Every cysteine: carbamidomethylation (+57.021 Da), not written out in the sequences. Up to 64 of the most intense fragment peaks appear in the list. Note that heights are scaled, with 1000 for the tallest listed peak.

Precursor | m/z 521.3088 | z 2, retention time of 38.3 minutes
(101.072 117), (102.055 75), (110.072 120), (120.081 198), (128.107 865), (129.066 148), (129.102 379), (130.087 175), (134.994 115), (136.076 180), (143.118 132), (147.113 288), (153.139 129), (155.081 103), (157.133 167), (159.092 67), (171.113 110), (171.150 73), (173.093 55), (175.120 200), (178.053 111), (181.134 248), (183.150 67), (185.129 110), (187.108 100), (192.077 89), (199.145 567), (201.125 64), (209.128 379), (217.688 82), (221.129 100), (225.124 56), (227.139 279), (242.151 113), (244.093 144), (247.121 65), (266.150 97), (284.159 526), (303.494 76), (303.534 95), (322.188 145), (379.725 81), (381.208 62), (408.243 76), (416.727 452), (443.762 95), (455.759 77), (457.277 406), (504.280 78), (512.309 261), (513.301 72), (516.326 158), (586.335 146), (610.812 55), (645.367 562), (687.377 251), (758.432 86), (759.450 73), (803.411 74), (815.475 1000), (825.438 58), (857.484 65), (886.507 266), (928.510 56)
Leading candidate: [Acetyl]-LAGIEVNRK
Certainty: 0.80
Competing matches: none
Measured neutral mass: 1040.603 Da
Peak identities:
mz,ion
101.072,int(AG-CO)
102.055,E immonium
128.107,a1
129.066,int(AG)
129.102,y1-H2O
130.087,y1-NH3
143.118,int(GI-CO)
147.113,y1
171.113,int(GI)
199.145,a2
209.128,b2-H2O
227.139,b2
242.151,int(AGI)
266.150,b3-H2O
284.159,b3
379.725,y6++
408.243,y7++
443.762,y8++
512.309,p-H2O++
516.326,y4
645.367,y5
815.475,y7
886.507,y8

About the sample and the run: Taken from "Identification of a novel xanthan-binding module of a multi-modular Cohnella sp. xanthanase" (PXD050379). Derived from Cohnella sp. Sample details: strain: 56 VKM B-36720; genome: JAZDQE000000000; material: culture supernatant (secretome); extract: in-gel tryptic digest. Cleavage enzyme: trypsin. The peptide ions were fragmented by HCD; the mass spectrometer was Q Exactive HF.